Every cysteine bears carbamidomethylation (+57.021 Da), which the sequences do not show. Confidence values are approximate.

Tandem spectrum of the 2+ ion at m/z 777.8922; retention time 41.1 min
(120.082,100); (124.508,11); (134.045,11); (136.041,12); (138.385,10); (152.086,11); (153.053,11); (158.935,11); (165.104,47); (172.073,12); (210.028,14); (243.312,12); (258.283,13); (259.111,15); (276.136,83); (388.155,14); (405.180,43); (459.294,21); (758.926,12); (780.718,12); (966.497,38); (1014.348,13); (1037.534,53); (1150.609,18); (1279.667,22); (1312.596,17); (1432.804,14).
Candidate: FQEIAGSYEAALQK
Confidence in the match: 0.90
Chemical formula: C70H107N17O23
Monoisotopic mass: 1553.7726 Da
Intensity explained: 63%
Backbone bonds with an ion: 5 of 13
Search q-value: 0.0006
Species: Trichoplusia ni
Neutral mass: 1553.770 Da
Residues whose order the peaks leave open: F1-Q2, G6-A10, A11-K14
Peak identities: 459.29 is y(4) | 966.50 is y(9) | 1037.53 is y(10) | 1150.61 is y(11) | 1279.67 is y(12) | 276.14 is b(2) | 405.18 is b(3) | 259.11 is b(2)-17 | 388.16 is b(3)-17 | 120.08 is Imm-F

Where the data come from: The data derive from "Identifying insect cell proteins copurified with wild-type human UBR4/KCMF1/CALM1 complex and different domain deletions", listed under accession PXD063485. Source species: Trichoplusia ni. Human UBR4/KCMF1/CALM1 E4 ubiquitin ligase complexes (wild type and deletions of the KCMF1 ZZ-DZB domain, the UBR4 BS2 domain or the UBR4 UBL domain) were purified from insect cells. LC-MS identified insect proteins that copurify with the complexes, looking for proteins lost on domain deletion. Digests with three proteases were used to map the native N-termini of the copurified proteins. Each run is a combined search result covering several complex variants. Conditions of this sample: strain: High Five cells; material: purified recombinant human UBR4/KCMF1/CALM1 complex with copurified insect proteins; extract: HisTrap affinity and size-exclusion purification. Enzyme used for proteolysis: trypsin. The instrument in this experiment was Orbitrap Exploris 480; ions were fragmented by HCD.